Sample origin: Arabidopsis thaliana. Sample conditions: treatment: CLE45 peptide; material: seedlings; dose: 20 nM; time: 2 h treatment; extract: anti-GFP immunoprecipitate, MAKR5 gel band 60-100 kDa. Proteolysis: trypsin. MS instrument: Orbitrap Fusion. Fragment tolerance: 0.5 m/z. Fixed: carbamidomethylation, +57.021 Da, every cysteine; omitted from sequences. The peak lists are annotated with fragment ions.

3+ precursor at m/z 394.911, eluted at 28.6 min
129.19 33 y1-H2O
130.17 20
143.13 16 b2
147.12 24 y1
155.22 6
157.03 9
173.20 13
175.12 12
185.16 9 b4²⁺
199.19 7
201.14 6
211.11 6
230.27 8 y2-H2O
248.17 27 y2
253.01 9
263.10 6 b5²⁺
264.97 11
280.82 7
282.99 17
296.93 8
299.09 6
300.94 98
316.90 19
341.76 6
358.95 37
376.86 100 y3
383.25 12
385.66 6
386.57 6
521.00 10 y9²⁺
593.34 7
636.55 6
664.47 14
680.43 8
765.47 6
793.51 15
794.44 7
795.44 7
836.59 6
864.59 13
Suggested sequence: AALLRPLAETK 99%
Residues whose order the peaks leave open: P6-A8